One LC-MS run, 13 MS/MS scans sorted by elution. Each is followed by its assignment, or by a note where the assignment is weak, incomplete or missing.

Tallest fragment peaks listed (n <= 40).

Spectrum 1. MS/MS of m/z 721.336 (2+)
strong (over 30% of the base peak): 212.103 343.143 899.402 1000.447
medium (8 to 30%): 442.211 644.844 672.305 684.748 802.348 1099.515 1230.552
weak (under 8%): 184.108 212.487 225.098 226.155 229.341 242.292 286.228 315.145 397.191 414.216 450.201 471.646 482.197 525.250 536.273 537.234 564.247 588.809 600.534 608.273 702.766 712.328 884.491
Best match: PNMVTPGHAC[+57.0215]TQ[+0.9840]K, probability 0.99
Bonds covered: 7 of 12
Order taken from the database: P1-N2, G7-H8, C10-K13
Ion assignments:
ion	m/z
a2+	184.11
b2+	212.10
a3+	315.15
b3+	343.14
a4+	414.22
b4+	442.21
y8++	450.20
b5-H2O+	525.25
y4+	537.23
y5+	608.27
prec-H2O++	712.33
y7+	802.35
y8+	899.40
y9+	1000.45
y10+	1099.52
y11+	1230.55

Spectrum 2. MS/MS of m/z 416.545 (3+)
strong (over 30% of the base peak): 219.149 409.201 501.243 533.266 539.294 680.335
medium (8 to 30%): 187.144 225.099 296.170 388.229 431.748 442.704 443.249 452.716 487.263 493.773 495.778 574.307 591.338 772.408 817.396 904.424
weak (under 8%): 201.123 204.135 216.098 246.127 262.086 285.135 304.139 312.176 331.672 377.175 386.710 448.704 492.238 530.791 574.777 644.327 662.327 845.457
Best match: VFPSHFTQQ[+0.9840]R, probability 0.60; else VFPSHFTQ[+0.9840]QR, probability 0.35
Positional isomers that this scan does not fully resolve.
Ion assignments, assuming the first:
ion	m/z
a2+	219.15
internal SH	225.10
internal HF	285.14
y6++	409.20
y7++	452.72
y8-H2O++	492.24
y8++	501.24
y4+	533.27
y9++	574.78
y5-H2O+	662.33
y5+	680.34
y6+	817.40
y7+	904.42

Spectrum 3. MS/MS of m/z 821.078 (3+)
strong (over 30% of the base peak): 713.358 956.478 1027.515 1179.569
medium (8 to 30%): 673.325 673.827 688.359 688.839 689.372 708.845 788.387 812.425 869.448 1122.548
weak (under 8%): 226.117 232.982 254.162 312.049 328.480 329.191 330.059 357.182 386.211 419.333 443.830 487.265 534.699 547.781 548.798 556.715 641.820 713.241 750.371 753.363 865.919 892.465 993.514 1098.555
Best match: RPAPAQEAATEGPSAASGVPQ[+0.9840]TGPGR, probability 0.99
Bonds covered: 14 of 25
Order taken from the database: R1-P2, A3-A9, P13-S14, P20-Q21, P24-R26
Ion assignments:
ion	m/z
b2+	254.16
y3+	329.19
y7++	357.18
y4+	386.21
y5+	487.27
y14++	641.82
b14-H2O++	673.33
b14-NH3++	673.83
b15-H2O++	708.85
y7+	713.36
b16++	753.36
b17-NH3++	788.39
y8+	812.43
b19-H2O++	865.92
y9+	869.45
b9+	892.47
y10+	956.48
b10+	993.51
y11+	1027.52
y12+	1098.56
b11+	1122.55
b12+	1179.57

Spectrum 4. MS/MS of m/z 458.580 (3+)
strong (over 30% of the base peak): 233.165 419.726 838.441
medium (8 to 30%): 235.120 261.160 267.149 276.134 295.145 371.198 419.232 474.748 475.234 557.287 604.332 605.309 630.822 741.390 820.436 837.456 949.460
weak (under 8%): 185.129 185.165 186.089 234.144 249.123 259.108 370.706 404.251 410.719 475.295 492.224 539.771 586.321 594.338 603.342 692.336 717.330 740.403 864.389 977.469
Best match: LFFQPHQ[+0.9840]AGLSK, probability 0.98
Bonds covered: 7 of 11
Order taken from the database: F3-Q4, Q7-A8, G9-L10, S11-K12
Ion assignments:
ion	m/z
a2+	233.17
y2+	234.14
internal PH	235.12
b2+	261.16
internal FF-CO	267.15
internal FQ	276.13
internal FF	295.15
y7++	371.20
y4+	404.25
y8-H2O++	410.72
y8++	419.73
y9-H2O++	474.75
y10++	557.29
y6-H2O+	586.32
y6+	604.33
b11-H2O++	605.31
y11++	630.82
y7+	741.39
y8-H2O+	820.44
y8+	838.44

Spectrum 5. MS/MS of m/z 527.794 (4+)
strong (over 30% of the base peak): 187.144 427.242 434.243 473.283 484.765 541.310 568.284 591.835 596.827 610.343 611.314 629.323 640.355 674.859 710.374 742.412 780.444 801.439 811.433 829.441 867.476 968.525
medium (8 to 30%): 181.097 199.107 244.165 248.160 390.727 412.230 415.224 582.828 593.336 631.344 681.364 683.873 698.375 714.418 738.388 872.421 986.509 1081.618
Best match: LREQ[+0.9840]TLSPTITSGLHNIAR, probability 0.99
Bonds covered: 10 of 18
Order taken from the database: L1-T5, G13-L14, N16-R19
Ion assignments:
ion	m/z
internal PT-H2O	181.10
internal PT	199.11
y7++	390.73
b7++	415.22
y12+++	427.24
y8++	434.24
y4+	473.28
y9++	484.77
y10++	541.31
y11-H2O++	582.83
y11++	591.84
y5+	610.34
b5-H2O+	611.31
b5+	629.32
y12-H2O++	631.34
y12++	640.36
y13-H2O++	674.86
y13++	683.87
a6+	714.42
b6+	742.41
y7+	780.44
b7-H2O+	811.43
b7+	829.44
y8+	867.48
y9+	968.53
y10+	1081.62

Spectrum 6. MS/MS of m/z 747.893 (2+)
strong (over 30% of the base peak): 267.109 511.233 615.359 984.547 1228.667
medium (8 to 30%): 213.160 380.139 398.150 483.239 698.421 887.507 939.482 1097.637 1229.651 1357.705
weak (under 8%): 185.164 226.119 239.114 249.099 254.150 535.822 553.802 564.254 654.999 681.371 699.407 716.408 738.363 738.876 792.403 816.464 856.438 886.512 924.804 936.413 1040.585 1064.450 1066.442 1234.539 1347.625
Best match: HEMLPASLIQ[+0.9840]AQR, probability 0.50; else HEMLPASLIQAQ[+0.9840]R, probability 0.50
Positional isomers that this scan does not fully resolve.
Ion assignments, assuming the first:
ion	m/z
a2+	239.11
b2-H2O+	249.10
b2+	267.11
b3-H2O+	380.14
b3+	398.15
a4+	483.24
b4+	511.23
prec-H2O++	738.88
y7+	816.46
y8+	887.51
y9+	984.55
y10+	1097.64
y11+	1228.67
y12+	1357.71

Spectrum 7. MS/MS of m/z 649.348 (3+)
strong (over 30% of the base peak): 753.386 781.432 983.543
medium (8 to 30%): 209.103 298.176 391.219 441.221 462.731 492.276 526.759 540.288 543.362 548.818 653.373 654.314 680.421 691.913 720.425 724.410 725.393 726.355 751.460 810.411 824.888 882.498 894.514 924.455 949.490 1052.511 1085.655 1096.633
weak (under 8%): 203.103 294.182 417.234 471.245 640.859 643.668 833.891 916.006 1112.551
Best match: RPLDDGVGNQLGALVHQ[+0.9840]R, probability 0.99
Bonds covered: 10 of 17
Order taken from the database: R1-G6, H16-R18
Ion assignments:
ion	m/z
y7++	391.22
y3+	441.22
b9++	462.73
b10++	526.76
y4+	540.29
prec-NH3+++	643.67
y5+	653.37
b6+	654.31
y6+	724.41
a7+	725.39
b7+	753.39
y7+	781.43
b8+	810.41
y8+	894.51
b9+	924.46
b10+	1052.51

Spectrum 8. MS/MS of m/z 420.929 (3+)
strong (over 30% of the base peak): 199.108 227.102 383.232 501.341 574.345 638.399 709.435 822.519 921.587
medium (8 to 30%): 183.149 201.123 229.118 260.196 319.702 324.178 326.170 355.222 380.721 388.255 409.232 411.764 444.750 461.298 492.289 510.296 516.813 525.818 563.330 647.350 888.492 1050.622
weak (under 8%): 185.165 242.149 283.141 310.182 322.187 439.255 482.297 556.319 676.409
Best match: LPQ[+0.9840]VLAHLGALK, probability 0.99
Bonds covered: 9 of 11
Order taken from the database: G9-A10, L11-K12
Ion assignments:
ion	m/z
a2+	183.15
internal PQ[+0.9840]-CO	199.11
internal Q[+0.9840]V-CO	201.12
internal PQ[+0.9840]	227.10
internal Q[+0.9840]V	229.12
internal LGA	242.15
y2+	260.20
y6++	319.70
internal LAH	322.19
internal PQ[+0.9840]V	326.17
y7++	355.22
b7++	380.72
y11+++	383.23
y4+	388.26
y8++	411.76
b4+	439.26
y9++	461.30
b10-H2O++	492.29
y5+	501.34
y10++	525.82
y11++	574.35
y6+	638.40
internal PQ[+0.9840]VLAH	647.35
y7+	709.44
y8+	822.52
y9+	921.59
y10+	1050.62

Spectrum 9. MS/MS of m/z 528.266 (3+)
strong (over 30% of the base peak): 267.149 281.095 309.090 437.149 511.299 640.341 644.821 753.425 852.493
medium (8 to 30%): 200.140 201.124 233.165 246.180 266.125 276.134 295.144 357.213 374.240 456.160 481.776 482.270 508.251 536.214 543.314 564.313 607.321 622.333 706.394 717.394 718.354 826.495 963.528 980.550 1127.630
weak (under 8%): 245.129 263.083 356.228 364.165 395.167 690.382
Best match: FFC[+57.0215]FQVLEHQVK selected as M+1, probability 0.75; else FFC[+57.0215]FQ[+0.9840]VLEHQVK, probability 0.15
Deamidation and a 13C precursor both add about 1 Da.
Ion assignments, assuming the first:
ion	m/z
y2+	246.18
internal HQ	266.13
a2+	267.15
internal FQ	276.13
b2+	295.14
y3-H2O+	356.23
y3-NH3+	357.21
y3+	374.24
internal EHQ	395.17
y8-H2O++	481.78
y8-NH3++	482.27
internal LEHQ	508.25
y4+	511.30
y9++	564.31
y5-H2O+	622.33
y5+	640.34
y6+	753.43
y7+	852.49
y8-NH3+	963.53
y8+	980.55
y9+	1127.63

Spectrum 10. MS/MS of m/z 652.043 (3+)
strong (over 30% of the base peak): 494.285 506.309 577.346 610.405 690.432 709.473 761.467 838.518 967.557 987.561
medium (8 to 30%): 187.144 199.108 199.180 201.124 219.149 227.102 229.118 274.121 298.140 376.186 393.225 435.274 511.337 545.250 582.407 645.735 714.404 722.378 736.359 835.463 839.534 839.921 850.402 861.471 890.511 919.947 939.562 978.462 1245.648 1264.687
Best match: RLLQVVEEPQ[+0.9840]ALAAFLR, probability 0.99
Bonds covered: 11 of 16
Order taken from the database: R1-Q4, F15-R17
Ion assignments:
ion	m/z
internal EP-CO	199.11
internal VE-CO	201.12
internal EP	227.10
internal VE	229.12
internal PQ[+0.9840]A	298.14
y3+	435.27
y9++	494.29
y4+	506.31
b4+	511.34
y5+	577.35
a5+	582.41
b5+	610.41
y6+	690.43
b6+	709.47
y7+	761.47
b7+	838.52
y8+	890.51
a8+	939.56
b8+	967.56
y9+	987.56
y11+	1245.65
b11+	1264.69

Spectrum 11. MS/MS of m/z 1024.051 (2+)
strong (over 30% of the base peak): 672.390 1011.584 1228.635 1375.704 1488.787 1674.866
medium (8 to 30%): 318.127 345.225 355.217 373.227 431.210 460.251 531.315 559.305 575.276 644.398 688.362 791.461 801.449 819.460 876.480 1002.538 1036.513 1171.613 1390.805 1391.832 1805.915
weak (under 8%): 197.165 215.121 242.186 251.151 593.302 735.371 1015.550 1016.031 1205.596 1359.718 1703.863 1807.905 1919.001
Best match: KLMWLFGC[+57.0215]PLLLDDVAR, probability 0.99
Bonds covered: 13 of 16
Order taken from the database: P9-L10, V15-R17
Ion assignments:
ion	m/z
b2+	242.19
internal MW	318.13
y3+	345.23
b3-H2O+	355.22
b3+	373.23
internal LMW	431.21
y4+	460.25
a4+	531.32
b4+	559.31
y5+	575.28
a5+	644.40
b5+	672.39
y6+	688.36
a6+	791.46
y7+	801.45
b6+	819.46
b7+	876.48
y9+	1011.58
b8+	1036.51
y10+	1171.61
y11+	1228.64
y12+	1375.70
y13+	1488.79
y14+	1674.87
y15+	1805.92
y16+	1919.00

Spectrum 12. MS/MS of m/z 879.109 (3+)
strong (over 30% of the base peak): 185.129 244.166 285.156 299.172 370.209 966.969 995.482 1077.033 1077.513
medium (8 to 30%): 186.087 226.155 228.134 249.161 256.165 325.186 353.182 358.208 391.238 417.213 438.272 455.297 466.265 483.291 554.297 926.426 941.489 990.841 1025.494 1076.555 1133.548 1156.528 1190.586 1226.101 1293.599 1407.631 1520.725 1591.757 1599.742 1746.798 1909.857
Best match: AIANLYGPLMALNHMVQ[+0.9840]QDYFPK, probability 0.60; else AIANLYGPLMALNHMVQQ[+0.9840]DYFPK, probability 0.40
Positional isomers that this scan does not fully resolve.
Ion assignments, assuming the first:
ion	m/z
b2+	185.13
internal AN	186.09
y2-H2O+	226.16
internal NL	228.13
y2+	244.17
b3+	256.17
internal IAN	299.17
b4-NH3+	353.18
b4+	370.21
y3+	391.24
a5+	455.30
b5-NH3+	466.27
b5+	483.29
y4+	554.30
y7+	926.43
y16++	966.97
y17++	995.48
y8+	1025.49
y19++	1133.55
y9+	1156.53
y20++	1190.59
y21++	1226.10
y10+	1293.60
y11+	1407.63
y12+	1520.73
y13+	1591.76

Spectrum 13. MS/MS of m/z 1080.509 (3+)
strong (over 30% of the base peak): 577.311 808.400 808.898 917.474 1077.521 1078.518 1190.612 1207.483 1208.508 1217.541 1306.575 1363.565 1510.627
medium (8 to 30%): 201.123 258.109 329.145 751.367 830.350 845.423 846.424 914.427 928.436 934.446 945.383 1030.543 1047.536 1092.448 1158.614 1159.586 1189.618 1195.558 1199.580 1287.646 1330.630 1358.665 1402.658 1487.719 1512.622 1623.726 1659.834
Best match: KLPGYTDAALQEAQEIFGVDFDYDEFEK selected as M+1, probability 0.50; else KLPGYTDAALQEAQ[+0.9840]EIFGVDFDYDEFEK, probability 0.35
Deamidation and a 13C precursor both add about 1 Da.
Ion assignments, assuming the first:
ion	m/z
internal QE	258.11
internal QEA	329.15
b15++	808.40
b15++ iso1	808.90
y6+	830.35
b8+	846.42
b9+	917.47
y7+	945.38
b10+	1030.54
y8+	1092.45
b11+	1158.61
y9+	1207.48
b12+	1287.65
y11+	1363.57
y12+	1510.63
y13+	1623.73

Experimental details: This sample is of Homo sapiens origin. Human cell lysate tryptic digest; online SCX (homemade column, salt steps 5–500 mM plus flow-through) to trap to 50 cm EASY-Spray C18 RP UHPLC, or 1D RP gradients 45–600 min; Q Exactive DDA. Proteins were subjected to digestion with trypsin. Fragmentation mode: HCD.